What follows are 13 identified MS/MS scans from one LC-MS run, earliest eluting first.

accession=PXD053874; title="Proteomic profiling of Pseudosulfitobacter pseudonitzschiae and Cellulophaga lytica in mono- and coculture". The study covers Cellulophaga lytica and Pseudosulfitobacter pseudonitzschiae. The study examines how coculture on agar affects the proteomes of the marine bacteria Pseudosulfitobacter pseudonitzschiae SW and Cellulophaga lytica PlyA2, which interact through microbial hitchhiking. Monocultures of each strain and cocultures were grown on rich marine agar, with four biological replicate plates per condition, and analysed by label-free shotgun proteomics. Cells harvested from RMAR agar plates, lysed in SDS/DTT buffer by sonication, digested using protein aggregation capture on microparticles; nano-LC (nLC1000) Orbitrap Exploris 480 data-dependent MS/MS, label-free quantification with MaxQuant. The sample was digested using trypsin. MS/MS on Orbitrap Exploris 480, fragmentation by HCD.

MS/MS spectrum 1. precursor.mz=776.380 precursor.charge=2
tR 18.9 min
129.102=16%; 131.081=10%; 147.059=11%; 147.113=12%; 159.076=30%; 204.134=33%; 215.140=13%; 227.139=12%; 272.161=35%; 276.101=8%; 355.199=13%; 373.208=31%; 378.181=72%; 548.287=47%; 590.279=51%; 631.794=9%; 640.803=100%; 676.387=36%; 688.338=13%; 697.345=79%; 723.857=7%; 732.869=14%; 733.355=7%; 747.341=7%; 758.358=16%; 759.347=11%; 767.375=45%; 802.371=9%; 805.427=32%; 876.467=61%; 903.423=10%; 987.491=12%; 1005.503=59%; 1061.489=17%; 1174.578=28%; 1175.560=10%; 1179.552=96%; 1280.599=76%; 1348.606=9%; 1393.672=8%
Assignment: SALTC[+71.0371]EAEKGIC[+71.0371]GK
Estimated confidence: 0.90
Protein match: DNA-directed RNA polymerase subunit beta' (rpoC, F0RA29)
Annotated peaks:
mz,ion
129.102,y1-H2O
131.081,a2
147.113,y1
159.076,b2
204.134,y2
215.140,internal LT
272.161,b3
276.101,internal TC[+71.0371]
355.199,b4-H2O
373.208,b4
378.181,y3
548.287,y5
590.279,y10 2+
631.794,y11-H2O 2+
640.803,y11 2+
676.387,y6
688.338,y12-H2O 2+
697.345,y12 2+
723.857,y13-H2O 2+
732.869,y13 2+
747.341,b7
767.375,prec-H2O 2+
805.427,y7
876.467,y8
987.491,y9-H2O
1005.503,y9
1061.489,b10
1174.578,b11
1179.552,y10
1280.599,y11
1393.672,y12

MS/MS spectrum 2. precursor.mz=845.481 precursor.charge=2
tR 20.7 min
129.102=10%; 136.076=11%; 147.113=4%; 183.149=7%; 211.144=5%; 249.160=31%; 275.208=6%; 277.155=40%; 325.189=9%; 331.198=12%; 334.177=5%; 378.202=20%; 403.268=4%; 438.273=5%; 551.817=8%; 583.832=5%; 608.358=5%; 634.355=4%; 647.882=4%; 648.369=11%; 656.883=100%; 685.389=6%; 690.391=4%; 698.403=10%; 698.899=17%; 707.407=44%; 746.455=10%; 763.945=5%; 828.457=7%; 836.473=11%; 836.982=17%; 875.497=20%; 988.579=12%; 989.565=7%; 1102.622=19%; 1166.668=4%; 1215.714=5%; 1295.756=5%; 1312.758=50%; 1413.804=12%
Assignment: YLTPLNIETNKQKK
Estimated confidence: 0.99
PTMs: none
Protein match: Small ribosomal subunit protein bS18 (rpsR, F0RHN6)
Annotated peaks:
mz,ion
129.102,y1-H2O
136.076,immonium Y
147.113,y1
183.149,internal PL-CO
211.144,internal PL
249.160,a2
275.208,y2
277.155,b2
325.189,internal PLN
378.202,b3
403.268,y3
438.273,internal PLNI
551.817,y9 2+
608.358,y10 2+
647.882,y11-H2O 2+
648.369,y11-NH3 2+
656.883,y11 2+
698.403,y12-H2O 2+
698.899,y12-NH3 2+
707.407,y12 2+
746.455,y6
763.945,y13 2+
836.473,prec-H2O 2+
836.982,prec-H2O 2+ M+1
875.497,y7
988.579,y8
1102.622,y9
1215.714,y10
1312.758,y11
1413.804,y12

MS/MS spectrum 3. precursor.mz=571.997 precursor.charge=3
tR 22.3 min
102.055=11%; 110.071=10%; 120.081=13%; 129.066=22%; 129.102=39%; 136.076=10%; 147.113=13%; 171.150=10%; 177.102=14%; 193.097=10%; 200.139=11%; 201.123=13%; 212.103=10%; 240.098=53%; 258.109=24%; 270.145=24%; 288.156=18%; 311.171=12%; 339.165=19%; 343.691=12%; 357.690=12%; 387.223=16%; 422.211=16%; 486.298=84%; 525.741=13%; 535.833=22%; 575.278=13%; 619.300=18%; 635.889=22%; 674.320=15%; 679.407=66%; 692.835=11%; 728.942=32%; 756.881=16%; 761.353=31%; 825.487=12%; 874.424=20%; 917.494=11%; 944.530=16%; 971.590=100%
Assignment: EQVSSLVPDKIKGSVK
Estimated confidence: 0.90
PTMs: none
Protein match: Gliding motility-associated protein GldM (Celly_0757, F0RCB2)
Annotated peaks:
mz,ion
102.055,a1
129.102,y1-H2O
147.113,y1
201.123,internal SL
240.098,b2-H2O
258.109,b2
270.145,internal SSL-H2O
288.156,internal SSL
339.165,b3-H2O
387.223,internal VSSL
486.298,y9 2+
535.833,y10 2+
635.889,y12 2+
679.407,y13 2+
728.942,y14 2+
971.590,y9

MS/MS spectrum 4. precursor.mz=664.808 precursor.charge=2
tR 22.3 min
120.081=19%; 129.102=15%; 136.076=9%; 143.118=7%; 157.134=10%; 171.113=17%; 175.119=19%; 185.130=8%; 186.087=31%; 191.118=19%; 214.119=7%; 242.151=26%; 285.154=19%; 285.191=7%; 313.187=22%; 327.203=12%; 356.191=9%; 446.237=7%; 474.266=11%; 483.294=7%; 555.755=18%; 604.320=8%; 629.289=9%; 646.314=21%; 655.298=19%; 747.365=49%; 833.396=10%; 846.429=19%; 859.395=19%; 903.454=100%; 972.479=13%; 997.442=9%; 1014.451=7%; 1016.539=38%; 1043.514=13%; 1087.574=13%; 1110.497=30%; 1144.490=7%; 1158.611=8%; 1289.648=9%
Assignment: ALFDSSSVNC[+71.0371]SK
Estimated confidence: 0.90
Protein match: Phytoene synthase (Celly_0459, F0R9H2)
Annotated peaks:
mz,ion
120.081,immonium F
129.102,y1-H2O
157.134,a2
185.130,b2
629.289,y11 2+
997.442,y9
1144.490,y10
Likely co-fragmented peptide: VAAALGVTGDAVER [z=2] - b2 171.113, y1 175.119, b3 242.151, b4 313.187, y4 474.266, b6 483.294, y6 646.314, y7 747.365, y8 846.429, y9 903.454, y10 1016.539, y11 1087.574, y12 1158.611

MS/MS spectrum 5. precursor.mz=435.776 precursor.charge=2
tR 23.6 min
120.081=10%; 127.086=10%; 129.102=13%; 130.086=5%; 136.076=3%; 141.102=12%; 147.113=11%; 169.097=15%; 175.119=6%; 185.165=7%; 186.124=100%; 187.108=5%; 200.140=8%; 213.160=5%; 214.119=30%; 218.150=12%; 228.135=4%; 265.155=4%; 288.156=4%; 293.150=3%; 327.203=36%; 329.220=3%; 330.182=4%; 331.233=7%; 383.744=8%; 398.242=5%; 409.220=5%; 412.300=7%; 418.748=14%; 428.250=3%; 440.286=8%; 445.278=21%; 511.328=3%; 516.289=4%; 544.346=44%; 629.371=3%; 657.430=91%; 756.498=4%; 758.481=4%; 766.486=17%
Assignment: NVLVNIAK
Estimated confidence: 0.99
PTMs: none
Protein match: Anthranilate phosphoribosyltransferase (trpD, F0RA52)
Annotated peaks:
mz,ion
129.102,y1-H2O
130.086,y1-NH3
147.113,y1
185.165,internal VL-CO
186.124,a2
200.140,y2-H2O
213.160,internal VL
214.119,b2
218.150,y2
228.135,internal NI
327.203,b3
329.220,y6 2+
331.233,y3
398.242,internal VNIA
428.250,y4-NH3
440.286,internal LVNI
445.278,y4
544.346,y5
657.430,y6
756.498,y7

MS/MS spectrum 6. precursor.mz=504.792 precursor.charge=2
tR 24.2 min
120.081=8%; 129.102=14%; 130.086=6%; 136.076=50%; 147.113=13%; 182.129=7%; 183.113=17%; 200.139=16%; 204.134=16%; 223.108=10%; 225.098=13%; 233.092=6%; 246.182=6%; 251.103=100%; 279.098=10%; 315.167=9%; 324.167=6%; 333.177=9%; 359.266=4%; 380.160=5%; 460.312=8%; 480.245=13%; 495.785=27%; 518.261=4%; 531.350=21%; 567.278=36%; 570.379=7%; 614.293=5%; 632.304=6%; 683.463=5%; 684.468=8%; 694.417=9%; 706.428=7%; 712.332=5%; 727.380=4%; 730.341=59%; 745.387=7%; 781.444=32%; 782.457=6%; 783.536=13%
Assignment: QVSYATLVK
Estimated confidence: 0.99
PTMs: none
Protein match: Peptide methionine sulfoxide reductase MsrA (msrA, F0RFE3)
Annotated peaks:
mz,ion
129.102,y1-H2O
130.086,y1-NH3
136.076,immonium Y
147.113,y1
200.139,a2
246.182,y2
315.167,b3
359.266,y3
460.312,y4
495.785,prec-H2O 2+
531.350,y5
632.304,b6-H2O
694.417,y6
745.387,b7-H2O
781.444,y7

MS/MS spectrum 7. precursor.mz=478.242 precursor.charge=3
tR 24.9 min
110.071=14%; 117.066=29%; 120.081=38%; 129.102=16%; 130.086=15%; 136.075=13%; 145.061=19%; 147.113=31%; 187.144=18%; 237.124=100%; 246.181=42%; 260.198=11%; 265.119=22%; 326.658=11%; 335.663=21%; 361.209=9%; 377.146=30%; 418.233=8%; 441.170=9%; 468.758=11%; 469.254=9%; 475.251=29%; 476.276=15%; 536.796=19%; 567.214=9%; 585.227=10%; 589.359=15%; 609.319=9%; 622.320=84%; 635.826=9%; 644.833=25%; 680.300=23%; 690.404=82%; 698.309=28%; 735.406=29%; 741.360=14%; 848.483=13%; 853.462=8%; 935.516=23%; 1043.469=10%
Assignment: GSDTHSLIFNDVK
Estimated confidence: 0.99
PTMs: none
Protein match: Cyclohex-1-ene-1-carbonyl-CoA dehydrogenase (Celly_2036, F0RDU7)
Annotated peaks:
mz,ion
110.071,immonium H
117.066,a2
120.081,immonium F
129.102,y1-H2O
130.086,y1-NH3
145.061,b2
147.113,y1
246.181,y2
361.209,y3
377.146,internal FND
441.170,internal SDTH
475.251,y4
536.796,y9 2+
567.214,b6-H2O
585.227,b6
622.320,y5
635.826,y11-H2O 2+
644.833,y11 2+
680.300,b7-H2O
698.309,b7
735.406,y6
848.483,y7
935.516,y8
Likely co-fragmented peptide: TYTLSELK [z=2] - y2 260.198, b2 265.119, y4 476.276, y5 589.359, y6 690.404, y7 853.462

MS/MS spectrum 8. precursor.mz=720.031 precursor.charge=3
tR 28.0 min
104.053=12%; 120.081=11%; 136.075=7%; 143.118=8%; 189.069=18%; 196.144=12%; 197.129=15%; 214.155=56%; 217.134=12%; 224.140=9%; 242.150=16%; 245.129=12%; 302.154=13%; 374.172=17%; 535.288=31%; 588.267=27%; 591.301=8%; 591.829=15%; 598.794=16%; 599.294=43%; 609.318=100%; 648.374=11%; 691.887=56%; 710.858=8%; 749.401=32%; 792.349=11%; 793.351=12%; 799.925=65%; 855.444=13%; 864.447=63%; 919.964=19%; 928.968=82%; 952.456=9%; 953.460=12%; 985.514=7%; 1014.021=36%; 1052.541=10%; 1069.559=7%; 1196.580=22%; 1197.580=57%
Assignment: MGIEETDSIIPGGIYHNRR
Estimated confidence: 0.99
PTMs: none
Protein match: Polyphosphate kinase (ppk, F0RIP0)
Annotated peaks:
mz,ion
104.053,immonium M
136.075,immonium Y
189.069,b2
302.154,b3
535.288,y9 2+
591.829,y10 2+
648.374,y11 2+
691.887,y12 2+
749.401,y13 2+
799.925,y14 2+
855.444,y15-H2O 2+
864.447,y15 2+
919.964,y16-H2O 2+
928.968,y16 2+
985.514,y17 2+
1014.021,y18 2+
1052.541,y9-NH3
1069.559,y9

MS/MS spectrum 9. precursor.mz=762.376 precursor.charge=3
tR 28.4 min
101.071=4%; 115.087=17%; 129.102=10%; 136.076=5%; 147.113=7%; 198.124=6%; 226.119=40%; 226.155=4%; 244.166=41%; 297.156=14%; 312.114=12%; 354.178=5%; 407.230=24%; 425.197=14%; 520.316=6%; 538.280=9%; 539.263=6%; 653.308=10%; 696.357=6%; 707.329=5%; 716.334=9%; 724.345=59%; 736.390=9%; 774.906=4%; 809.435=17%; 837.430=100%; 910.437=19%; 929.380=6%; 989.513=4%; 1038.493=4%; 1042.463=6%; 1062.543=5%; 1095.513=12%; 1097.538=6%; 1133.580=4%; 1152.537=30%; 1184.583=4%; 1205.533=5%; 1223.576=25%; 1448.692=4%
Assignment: C[+71.0371]HLIDALPQAGGQC[+71.0371]SEIYPK
Estimated confidence: 0.90
Protein match: Ferredoxin--NADP reductase (Celly_0879, F0RD24)
Annotated peaks:
mz,ion
101.071,immonium Q
129.102,y1-H2O
136.076,immonium Y
147.113,y1
198.124,internal PQ-CO
226.119,internal PQ
226.155,y2-H2O
244.166,y2
297.156,internal PQA
312.114,b2
354.178,internal PQAG
407.230,y3
425.197,b3
520.316,y4
538.280,b4
653.308,b5
716.334,y13-NH3 2+
724.345,b6
736.390,y6
809.435,a7
837.430,b7
910.437,y7
1038.493,y8
1062.543,b9
1095.513,y9
1133.580,b10
1152.537,y10
1223.576,y11
1448.692,y13

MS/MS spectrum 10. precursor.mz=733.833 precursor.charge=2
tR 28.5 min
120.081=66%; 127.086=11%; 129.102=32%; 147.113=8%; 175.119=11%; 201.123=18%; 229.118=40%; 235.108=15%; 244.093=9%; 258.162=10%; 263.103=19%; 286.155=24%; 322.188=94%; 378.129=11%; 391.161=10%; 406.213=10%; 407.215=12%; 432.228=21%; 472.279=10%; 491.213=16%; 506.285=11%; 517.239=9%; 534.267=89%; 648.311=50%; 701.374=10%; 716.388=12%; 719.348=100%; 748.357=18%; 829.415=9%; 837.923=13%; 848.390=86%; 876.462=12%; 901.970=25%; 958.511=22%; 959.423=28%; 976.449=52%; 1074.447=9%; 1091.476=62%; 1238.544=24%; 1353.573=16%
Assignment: LDFDQEANPDFR
Estimated confidence: 0.99
PTMs: none
Protein match: TonB-dependent receptor (Celly_1047, F0RES1)
Annotated peaks:
mz,ion
120.081,immonium F
175.119,y1
201.123,a2
229.118,b2
235.108,internal DF-CO
244.093,internal DQ
263.103,internal DF
322.188,y2
378.129,internal DFD
391.161,internal FDQ
491.213,b4
517.239,y4-NH3
534.267,y4
648.311,y5
719.348,y6
848.390,y7
959.423,y8-NH3
976.449,y8
1074.447,y9-NH3
1091.476,y9
1238.544,y10
1353.573,y11

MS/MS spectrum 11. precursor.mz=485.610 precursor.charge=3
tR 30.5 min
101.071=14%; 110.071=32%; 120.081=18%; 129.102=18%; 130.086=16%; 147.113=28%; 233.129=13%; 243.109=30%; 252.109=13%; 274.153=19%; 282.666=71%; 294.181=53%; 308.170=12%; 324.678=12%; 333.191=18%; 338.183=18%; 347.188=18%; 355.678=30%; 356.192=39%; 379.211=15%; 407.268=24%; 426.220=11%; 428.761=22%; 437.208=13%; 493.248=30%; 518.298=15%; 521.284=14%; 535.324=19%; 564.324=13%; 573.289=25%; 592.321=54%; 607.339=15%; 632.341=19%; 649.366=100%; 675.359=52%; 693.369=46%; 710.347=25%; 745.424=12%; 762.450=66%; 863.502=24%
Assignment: AGIHNVTLNQIFK
Estimated confidence: 0.99
PTMs: none
Protein match: PKD/Chitinase domain-containing protein (Celly_2489, F0RI25)
Annotated peaks:
mz,ion
101.071,a2
110.071,immonium H
120.081,immonium F
129.102,y1-H2O
130.086,y1-NH3
147.113,y1
243.109,internal NQ
252.109,internal HN
294.181,y2
308.170,internal GIH
338.183,b7-H2O 2+
347.188,b7 2+
356.192,internal LNQ
379.211,b4
407.268,y3
493.248,b5
518.298,y4-NH3
535.324,y4
564.324,a6
592.321,b6
607.339,y10 2+
632.341,y5-NH3
649.366,y5
675.359,b7-H2O
693.369,b7
745.424,y6-NH3
762.450,y6
863.502,y7

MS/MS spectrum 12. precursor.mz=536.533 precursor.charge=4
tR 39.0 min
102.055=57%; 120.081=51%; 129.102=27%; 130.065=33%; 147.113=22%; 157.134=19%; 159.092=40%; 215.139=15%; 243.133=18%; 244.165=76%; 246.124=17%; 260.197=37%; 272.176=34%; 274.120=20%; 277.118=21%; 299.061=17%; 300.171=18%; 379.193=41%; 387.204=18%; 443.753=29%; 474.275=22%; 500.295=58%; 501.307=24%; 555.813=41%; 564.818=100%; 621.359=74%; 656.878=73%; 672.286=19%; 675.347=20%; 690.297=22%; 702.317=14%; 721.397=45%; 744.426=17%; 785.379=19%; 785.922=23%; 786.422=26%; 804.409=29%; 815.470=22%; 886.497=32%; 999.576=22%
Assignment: WLSWEEAIELAAKDKEPK
Estimated confidence: 0.99
PTMs: none
Protein match: Spermatogenesis-associated protein 20-like TRX domain-containing protein (Celly_0107, F0RFY2)
Annotated peaks:
mz,ion
102.055,immonium E
129.102,y1-H2O
147.113,y1
159.092,immonium W
215.139,internal IE-CO
243.133,internal IE
244.165,y2
246.124,internal SW-CO
272.176,a2
274.120,internal SW
300.171,b2
387.204,b3
443.753,y8 2+
500.295,y9 2+
501.307,y4
555.813,y10-H2O 2+
564.818,y10 2+
621.359,y11 2+
656.878,y12 2+
702.317,b5
721.397,y13 2+
744.426,y6
785.922,y14 2+
786.422,y14 2+ M+1
815.470,y7
886.497,y8
999.576,y9

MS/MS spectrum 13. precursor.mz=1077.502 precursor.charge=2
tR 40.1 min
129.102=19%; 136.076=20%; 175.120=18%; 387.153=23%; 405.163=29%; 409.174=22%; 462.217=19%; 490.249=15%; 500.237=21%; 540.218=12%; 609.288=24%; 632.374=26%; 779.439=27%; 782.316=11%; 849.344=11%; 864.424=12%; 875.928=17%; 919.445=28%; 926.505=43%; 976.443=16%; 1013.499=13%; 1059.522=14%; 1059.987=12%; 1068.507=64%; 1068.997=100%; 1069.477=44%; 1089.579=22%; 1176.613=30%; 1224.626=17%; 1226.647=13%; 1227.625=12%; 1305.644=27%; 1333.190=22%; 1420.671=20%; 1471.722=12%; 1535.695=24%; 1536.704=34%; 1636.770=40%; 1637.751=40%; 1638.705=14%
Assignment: TTDSLTDDESYFFSELKR
Estimated confidence: 0.99
PTMs: none
Protein match: DNA mismatch repair protein MutS domain protein (Celly_1818, F0RC07)
Annotated peaks:
mz,ion
136.076,immonium Y
175.120,y1
387.153,b4-H2O
405.163,b4
500.237,b5-H2O
632.374,y5
779.439,y6
849.344,b8
926.505,y7
976.443,y16 2+
1068.507,prec-H2O 2+
1068.997,prec-NH3 2+
1089.579,y8
1176.613,y9
1305.644,y10
1420.671,y11
1535.695,y12
1536.704,y12 M+1
1636.770,y13